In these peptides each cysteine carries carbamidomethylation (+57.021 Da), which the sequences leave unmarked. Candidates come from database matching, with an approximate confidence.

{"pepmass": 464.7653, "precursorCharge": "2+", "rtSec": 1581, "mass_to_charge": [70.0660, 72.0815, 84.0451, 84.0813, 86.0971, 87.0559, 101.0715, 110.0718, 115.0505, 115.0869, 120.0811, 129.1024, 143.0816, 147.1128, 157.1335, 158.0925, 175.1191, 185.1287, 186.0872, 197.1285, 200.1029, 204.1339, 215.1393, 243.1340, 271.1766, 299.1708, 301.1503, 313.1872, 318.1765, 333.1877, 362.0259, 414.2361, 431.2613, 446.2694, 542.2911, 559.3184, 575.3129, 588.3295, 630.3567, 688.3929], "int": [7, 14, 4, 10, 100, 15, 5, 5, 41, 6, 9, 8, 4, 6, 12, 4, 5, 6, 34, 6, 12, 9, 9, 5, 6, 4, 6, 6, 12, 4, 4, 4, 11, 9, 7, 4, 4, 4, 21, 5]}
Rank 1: (carb)-AAIAQLNGK
P(correct): 0.99
Molecular formula: C39H69N13O13 | Theoretical neutral mass: 927.5138 Da | Precursor mass error: +2.4 ppm | Explained intensity: 77% | Protein match: RNA-binding protein 14 (RBM14, Q96PK6) | Protein's organism: Homo sapiens | Residues whose order the peaks leave open: none
Fragment ions:
y1: 147.1128
y2: 204.1339
y3: 318.1765
y4: 431.2613
y5: 559.3184
y6: 630.3567
b1: 115.0505
b2: 186.0872
b3: 299.1708
y1-H2O: 129.1024
y3-NH3: 301.1503
y4-NH3: 414.2361
y5-NH3: 542.2911
a1: 87.0559
a2: 158.0925
a3: 271.1766
internal AI-CO: 157.1335
internal AI: 185.1287
internal AQ: 200.1029
internal IAQ: 313.1872
Q-NH3 immonium: 84.0451
K-NH3 immonium: 84.0813
L/I immonium: 86.0971
Q immonium: 101.0715

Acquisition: Organism: Homo sapiens. Sample conditions: material: lung tissue; clinical group: lung squamous cell carcinoma tumor; method: label-free LC-MS/MS, Q Exactive, basic reversed-phase fractionation; fraction: bRPLC fraction 09. Proteolytic enzyme: trypsin. How were the ions fragmented? By HCD.